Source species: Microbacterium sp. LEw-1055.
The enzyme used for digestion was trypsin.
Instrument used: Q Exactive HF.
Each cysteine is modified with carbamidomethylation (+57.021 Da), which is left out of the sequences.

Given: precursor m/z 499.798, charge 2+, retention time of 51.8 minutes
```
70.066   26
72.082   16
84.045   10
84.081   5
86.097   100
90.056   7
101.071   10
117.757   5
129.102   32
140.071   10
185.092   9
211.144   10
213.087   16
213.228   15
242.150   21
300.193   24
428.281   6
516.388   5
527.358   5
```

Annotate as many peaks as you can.
90.056 (y1+), 300.193 (y3+), 428.281 (y4+), 527.358 (y5+), 213.087 (b2-H2O+), 211.144 (PL internal), 242.150 (LQ internal), 70.066 (imm P), 72.082 (imm V), 84.045 (imm E-H2O), 84.081 (imm K-NH3), 86.097 (imm L/I), 101.071 (imm Q)

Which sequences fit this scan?
ETLQVKPLA
Confidence in the match: 99%
Other candidates: -